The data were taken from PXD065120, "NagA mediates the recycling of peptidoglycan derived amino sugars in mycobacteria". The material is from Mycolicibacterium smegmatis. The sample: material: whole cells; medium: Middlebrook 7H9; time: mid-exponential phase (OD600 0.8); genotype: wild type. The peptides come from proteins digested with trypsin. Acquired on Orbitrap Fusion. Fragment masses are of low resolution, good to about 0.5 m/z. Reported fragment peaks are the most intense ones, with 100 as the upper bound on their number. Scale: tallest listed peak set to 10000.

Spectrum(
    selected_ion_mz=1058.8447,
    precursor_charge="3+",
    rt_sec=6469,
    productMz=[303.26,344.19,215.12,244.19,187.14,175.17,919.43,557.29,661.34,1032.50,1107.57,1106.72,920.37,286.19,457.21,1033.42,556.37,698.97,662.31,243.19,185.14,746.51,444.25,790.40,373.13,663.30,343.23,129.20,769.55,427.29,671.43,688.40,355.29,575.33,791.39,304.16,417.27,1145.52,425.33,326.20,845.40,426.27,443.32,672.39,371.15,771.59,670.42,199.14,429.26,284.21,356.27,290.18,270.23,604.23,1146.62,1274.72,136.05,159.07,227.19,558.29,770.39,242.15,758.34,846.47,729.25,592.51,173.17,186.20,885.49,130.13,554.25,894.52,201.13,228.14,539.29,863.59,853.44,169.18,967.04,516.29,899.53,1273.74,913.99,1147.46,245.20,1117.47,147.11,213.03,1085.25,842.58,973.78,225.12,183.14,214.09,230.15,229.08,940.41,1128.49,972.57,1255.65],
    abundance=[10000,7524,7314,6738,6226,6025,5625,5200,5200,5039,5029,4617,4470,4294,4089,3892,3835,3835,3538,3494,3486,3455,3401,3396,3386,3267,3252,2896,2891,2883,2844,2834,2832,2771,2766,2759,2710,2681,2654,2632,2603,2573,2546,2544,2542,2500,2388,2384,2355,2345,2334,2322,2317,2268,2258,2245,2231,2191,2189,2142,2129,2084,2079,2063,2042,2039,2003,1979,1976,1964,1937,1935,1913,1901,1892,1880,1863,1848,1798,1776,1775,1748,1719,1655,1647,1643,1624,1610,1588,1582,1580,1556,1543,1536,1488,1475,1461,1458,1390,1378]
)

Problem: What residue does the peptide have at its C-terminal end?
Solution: Arginine (R).

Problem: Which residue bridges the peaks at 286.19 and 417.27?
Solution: Observed difference: 131.08. Matching residue: methionine (M). Residue mass: 131.04.

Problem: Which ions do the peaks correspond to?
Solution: 303.26 (y2), 215.12 (b2), 187.14 (a2), 175.17 (y1), 919.43 (y7), 557.29 (b6-H2O), 661.34 (y5), 1032.50 (y8), 286.19 (b3), 1033.42 (y8 isotope), 790.40 (y6), 688.40 (b7), 575.33 (b6), 417.27 (b4), 1145.52 (y9), 670.42 (b7-H2O), 604.23 (y4), 1146.62 (y9 isotope), 159.07 (immonium W), 558.29 (b6-H2O isotope), 1273.74 (y10), 972.57 (b11), 1255.65 (y10-H2O)

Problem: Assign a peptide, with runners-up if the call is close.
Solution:
1. TLAMSAIVGGALGDEAGQQMQLLEEGWDQR, probability 0.99